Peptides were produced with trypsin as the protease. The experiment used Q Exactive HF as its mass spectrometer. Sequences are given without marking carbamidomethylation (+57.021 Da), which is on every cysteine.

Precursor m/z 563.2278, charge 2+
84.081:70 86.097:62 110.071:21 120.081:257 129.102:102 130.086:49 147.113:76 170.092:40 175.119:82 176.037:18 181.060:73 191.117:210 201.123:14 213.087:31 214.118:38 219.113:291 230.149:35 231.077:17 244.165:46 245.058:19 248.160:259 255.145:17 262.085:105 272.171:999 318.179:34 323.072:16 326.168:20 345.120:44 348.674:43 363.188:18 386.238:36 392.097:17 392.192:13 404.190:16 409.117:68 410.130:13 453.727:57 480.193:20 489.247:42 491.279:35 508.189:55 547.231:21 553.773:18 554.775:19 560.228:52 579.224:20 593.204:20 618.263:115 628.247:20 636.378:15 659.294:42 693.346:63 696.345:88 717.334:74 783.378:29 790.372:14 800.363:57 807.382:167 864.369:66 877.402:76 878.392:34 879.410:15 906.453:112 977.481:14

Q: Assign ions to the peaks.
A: y1 175.119; y2 272.171; y4 547.231; y5 618.263; y6 717.334; y7 864.369; b2 262.085; b3 409.117; b4 508.189; b5 579.224; y2-NH3 255.145; b2-NH3 245.058; b3-CH4SO 345.120; b3-NH3 392.097; a4 480.193

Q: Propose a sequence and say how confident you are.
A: NM[+15.9949]M[+15.9949]VACDPR
Confidence: 0.99
Likely co-fragmented peptide: FAVNSDKDTK, charge 2, m/z 562.78; its peaks: y1 147.113; b2 219.113; y2 248.160; b3 318.179; y3 363.188; y4 491.279; y7 807.382; b8 877.402; y8 906.453; y9 977.481